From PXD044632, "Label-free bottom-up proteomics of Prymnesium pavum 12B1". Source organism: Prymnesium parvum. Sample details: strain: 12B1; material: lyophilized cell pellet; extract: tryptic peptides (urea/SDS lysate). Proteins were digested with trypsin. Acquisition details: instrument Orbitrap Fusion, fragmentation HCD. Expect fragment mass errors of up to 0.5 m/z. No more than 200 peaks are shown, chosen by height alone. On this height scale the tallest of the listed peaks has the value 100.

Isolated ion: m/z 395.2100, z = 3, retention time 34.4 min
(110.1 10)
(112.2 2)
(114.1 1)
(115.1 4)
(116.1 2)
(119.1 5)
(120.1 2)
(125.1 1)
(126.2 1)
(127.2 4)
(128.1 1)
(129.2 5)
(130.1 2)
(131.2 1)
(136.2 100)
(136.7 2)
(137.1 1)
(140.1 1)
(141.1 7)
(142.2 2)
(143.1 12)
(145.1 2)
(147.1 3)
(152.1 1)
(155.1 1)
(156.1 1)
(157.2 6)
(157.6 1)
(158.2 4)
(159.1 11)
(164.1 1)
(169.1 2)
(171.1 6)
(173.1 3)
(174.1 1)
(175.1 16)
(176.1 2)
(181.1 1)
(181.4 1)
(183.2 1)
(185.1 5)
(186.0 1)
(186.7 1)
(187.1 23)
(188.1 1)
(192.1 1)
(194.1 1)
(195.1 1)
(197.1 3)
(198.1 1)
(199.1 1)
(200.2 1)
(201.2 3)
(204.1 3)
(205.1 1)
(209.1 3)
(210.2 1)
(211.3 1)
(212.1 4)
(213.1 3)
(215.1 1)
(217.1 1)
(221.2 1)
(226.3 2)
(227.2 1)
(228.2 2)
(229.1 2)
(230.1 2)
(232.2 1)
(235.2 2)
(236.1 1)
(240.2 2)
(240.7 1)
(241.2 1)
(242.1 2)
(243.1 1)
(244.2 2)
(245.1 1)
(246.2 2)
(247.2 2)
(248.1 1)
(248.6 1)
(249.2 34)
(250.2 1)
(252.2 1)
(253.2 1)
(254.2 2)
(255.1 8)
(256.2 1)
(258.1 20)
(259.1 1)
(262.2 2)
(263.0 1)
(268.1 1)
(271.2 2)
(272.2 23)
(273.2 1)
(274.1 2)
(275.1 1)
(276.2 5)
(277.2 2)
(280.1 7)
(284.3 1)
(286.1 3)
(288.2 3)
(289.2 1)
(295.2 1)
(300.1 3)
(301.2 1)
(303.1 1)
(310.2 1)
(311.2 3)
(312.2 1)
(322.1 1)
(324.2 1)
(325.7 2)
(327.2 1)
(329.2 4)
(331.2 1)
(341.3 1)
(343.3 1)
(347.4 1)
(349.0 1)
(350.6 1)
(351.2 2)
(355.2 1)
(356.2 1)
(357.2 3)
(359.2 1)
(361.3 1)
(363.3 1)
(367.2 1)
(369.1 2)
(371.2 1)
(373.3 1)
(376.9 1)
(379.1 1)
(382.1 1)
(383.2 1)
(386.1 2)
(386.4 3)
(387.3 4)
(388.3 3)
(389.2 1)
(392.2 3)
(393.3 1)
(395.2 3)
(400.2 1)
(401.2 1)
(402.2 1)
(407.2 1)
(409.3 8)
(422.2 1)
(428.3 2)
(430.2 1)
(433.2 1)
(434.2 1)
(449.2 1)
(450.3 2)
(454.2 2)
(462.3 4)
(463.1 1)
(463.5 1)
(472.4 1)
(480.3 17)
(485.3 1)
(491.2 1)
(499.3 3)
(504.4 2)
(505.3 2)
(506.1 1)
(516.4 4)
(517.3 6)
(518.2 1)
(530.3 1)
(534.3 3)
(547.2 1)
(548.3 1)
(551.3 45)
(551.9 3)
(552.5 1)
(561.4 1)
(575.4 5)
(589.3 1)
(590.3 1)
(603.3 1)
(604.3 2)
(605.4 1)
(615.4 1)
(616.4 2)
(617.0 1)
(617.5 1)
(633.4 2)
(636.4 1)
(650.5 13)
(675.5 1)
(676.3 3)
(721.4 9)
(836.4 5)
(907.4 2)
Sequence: YIADAVAAHPR [99%]
Calculated monoisotopic mass: 1182.6146 Da
Explained intensity: 45%
Bond coverage: 8 of 10
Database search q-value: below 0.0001
From protein: Distal membrane arm assembly complex 2-like protein (AB1Y20_015969, A0AB34K2G3)
Protein's organism: Prymnesium parvum
Neutral mass: 1182.608 Da
Residues the ladder does not order: Y1-A3
Marked peaks: 175.1 (y1); 272.2 (y2); 409.3 (y3); 480.3 (y4); 551.3 (y5); 276.2 (y5^2+); 650.5 (y6); 721.4 (y7); 836.4 (y8); 633.4 (b6); 255.1 (y2-NH3); 392.2 (y3-NH3); 462.3 (y4-H2O); 249.2 (a2); 110.1 (H immonium); 136.2 (Y immonium); 393.3 (y3-NH3 13C)